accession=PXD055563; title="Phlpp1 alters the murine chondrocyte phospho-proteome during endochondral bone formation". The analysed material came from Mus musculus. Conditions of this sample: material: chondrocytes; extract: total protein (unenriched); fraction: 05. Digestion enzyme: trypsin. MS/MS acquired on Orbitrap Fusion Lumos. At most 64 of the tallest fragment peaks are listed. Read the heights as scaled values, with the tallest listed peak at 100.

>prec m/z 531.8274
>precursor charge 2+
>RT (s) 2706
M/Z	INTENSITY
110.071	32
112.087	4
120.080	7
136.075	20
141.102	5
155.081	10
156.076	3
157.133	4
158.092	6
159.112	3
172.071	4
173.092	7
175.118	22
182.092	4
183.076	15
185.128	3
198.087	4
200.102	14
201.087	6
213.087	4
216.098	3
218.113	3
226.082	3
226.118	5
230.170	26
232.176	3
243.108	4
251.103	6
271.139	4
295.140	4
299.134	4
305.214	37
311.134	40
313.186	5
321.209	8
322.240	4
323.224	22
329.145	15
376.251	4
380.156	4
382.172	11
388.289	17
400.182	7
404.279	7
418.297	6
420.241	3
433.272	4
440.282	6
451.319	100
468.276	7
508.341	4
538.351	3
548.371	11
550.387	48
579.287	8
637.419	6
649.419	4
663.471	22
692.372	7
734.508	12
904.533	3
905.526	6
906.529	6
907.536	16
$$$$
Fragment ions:
157.133,internal AL-CO
173.092,a2
183.076,b2-H2O
185.128,internal AL
200.102,internal AQ
201.087,b2
271.139,internal AQA
305.214,cleaved tag
311.134,b3-H2O
313.186,internal QAL
329.145,b3
382.172,b4-H2O
400.182,b4
451.319,y1
550.387,y2
663.471,y3
734.508,y4
Leading candidate: EAQALVK[TMTpro]
Certainty: secure
Calculated monoisotopic mass: 1061.6405 Da
Precursor error: -0.3 ppm
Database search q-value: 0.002
Protein: BAG family molecular chaperone regulator 5 (Bag5, Q8CI32)
Taxon: Mus musculus
Residues whose order the peaks leave open: E1-A2